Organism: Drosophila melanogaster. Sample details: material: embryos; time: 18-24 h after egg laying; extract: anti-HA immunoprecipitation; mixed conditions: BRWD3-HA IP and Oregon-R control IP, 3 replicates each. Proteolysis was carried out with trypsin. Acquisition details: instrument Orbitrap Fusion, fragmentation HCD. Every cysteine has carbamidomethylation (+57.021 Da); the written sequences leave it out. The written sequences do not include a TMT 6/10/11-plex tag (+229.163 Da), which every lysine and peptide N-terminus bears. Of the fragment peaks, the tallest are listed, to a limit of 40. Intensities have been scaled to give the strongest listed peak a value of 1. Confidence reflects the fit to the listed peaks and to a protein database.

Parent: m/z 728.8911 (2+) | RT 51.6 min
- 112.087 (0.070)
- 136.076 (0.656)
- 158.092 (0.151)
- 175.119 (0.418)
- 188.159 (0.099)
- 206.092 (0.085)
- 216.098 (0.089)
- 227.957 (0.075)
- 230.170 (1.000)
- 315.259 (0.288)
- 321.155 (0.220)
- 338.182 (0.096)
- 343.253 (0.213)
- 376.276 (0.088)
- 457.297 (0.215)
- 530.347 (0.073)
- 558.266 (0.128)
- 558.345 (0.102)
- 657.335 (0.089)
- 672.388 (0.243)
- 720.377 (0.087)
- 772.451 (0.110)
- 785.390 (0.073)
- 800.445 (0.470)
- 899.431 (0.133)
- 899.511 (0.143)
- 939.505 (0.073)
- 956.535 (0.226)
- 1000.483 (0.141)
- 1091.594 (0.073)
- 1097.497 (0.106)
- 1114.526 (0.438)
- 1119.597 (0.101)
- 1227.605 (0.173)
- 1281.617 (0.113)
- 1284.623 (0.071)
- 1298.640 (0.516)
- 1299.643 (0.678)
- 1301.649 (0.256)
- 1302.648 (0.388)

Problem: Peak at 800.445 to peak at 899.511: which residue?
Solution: The separation is 99.066, consistent with valine (V) at residue mass 99.068.

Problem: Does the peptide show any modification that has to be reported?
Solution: None to report.

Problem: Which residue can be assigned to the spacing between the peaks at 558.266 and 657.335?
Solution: Observed 99.069, residue mass 99.068, matched to valine (V).

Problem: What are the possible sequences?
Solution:
1. INTNQVGYYR - high, 99%

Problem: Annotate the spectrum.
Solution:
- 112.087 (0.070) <Imm-R-NH3>
- 136.076 (0.656) <Imm-Y>
- 158.092 (0.151) <y1-NH3>
- 175.119 (0.418) <y1>
- 188.159 (0.099) <?>
- 206.092 (0.085) <?>
- 216.098 (0.089) <internal NT>
- 227.957 (0.075) <?>
- 230.170 (1.000) <whole tag>
- 315.259 (0.288) <a1>
- 321.155 (0.220) <y2-NH3>
- 338.182 (0.096) <y2>
- 343.253 (0.213) <b1>
- 376.276 (0.088) <?>
- 457.297 (0.215) <b2>
- 530.347 (0.073) <a3>
- 558.266 (0.128) <y4>
- 558.345 (0.102) <b3>
- 657.335 (0.089) <y5>
- 672.388 (0.243) <b4>
- 720.377 (0.087) <precursor-NH3^2>
- 772.451 (0.110) <a5>
- 785.390 (0.073) <y6>
- 800.445 (0.470) <b5>
- 899.431 (0.133) <y7>
- 899.511 (0.143) <b6>
- 939.505 (0.073) <b7-NH3>
- 956.535 (0.226) <b7>
- 1000.483 (0.141) <y8>
- 1091.594 (0.073) <?>
- 1097.497 (0.106) <y9-NH3>
- 1114.526 (0.438) <y9>
- 1119.597 (0.101) <b8>
- 1227.605 (0.173) <?>
- 1281.617 (0.113) <?>
- 1284.623 (0.071) <?>
- 1298.640 (0.516) <?>
- 1299.643 (0.678) <?>
- 1301.649 (0.256) <?>
- 1302.648 (0.388) <?>

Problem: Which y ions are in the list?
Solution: y1, y2, y4, y5, y6, y7, y8 and y9.

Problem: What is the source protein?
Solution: glutamyl aminopeptidase (CG8775, Q86P55), residues 690 to 699 (shared; other genes: 4).

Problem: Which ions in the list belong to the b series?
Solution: b1, b2, b3, b4, b5, b6, b7 and b8.